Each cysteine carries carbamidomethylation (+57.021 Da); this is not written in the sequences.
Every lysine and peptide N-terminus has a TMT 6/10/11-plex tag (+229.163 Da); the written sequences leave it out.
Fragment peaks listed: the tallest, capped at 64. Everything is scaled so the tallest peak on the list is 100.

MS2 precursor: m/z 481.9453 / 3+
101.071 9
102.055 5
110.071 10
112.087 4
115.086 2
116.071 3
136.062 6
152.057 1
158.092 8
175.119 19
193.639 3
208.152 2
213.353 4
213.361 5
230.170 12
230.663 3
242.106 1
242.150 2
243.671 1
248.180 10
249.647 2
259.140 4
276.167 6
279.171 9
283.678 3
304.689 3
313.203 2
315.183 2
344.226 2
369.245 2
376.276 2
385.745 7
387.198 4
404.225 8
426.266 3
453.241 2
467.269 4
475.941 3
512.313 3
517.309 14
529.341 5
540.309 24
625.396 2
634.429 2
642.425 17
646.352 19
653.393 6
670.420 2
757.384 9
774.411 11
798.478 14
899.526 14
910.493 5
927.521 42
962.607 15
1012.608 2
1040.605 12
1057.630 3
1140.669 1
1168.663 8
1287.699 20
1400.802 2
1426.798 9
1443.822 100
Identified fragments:
y1 +R: 175.119
y2 +T: 276.167
y3 +Q: 404.225
y4 +I: 517.309
y5 +E: 646.352
y6 +Q: 774.411
b1^2+ +R: 193.639
b3^2+ +GN: 279.171
b4 +I: 670.420
b5 +Q: 798.478
b6 +E: 927.521
b7 +I: 1040.605
b8 +Q: 1168.663
y1-17: 158.092
y2-17: 259.140
y3-17: 387.198
y6-17: 757.384
b2-17: 426.266
b3-17: 540.309
b4-17: 653.393
b6-17: 910.493
a3: 529.341
a4: 642.425
a6: 899.526
a7: 1012.608
a8: 1140.669
precursor-18^3+: 475.941
precursor: 1443.822
internal IQ: 242.150
immonium Q: 101.071
immonium E: 102.055
immonium R-17: 112.087
whole tag: 230.170
Interpretation: RGNIQEIQTR [very strong]
Molecular formula: C57[13C]4H107N20[15N]O19; Calculated mass: 1442.8157 Da; Matched intensity: 75%; Bond coverage: 8 of 9; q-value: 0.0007; From protein: Ribosome-releasing factor 2, mitochondrial (GFM2, Q969S9); Protein positions: 712-721; Measured neutral mass: 1442.814 Da; Residues the ladder does not order: G2-N3

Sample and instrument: Sampled organism(s): Homo sapiens. Experimental condition: material: esophageal biopsy; multiplexed: Barrett's esophagus, paired adjacent normal and non-Barrett's control biopsies. The protease used was trypsin. Analysis was carried out on Q Exactive HF-X. Processing: isotope clusters collapsed and converted to charge 1; other peaks left as measured.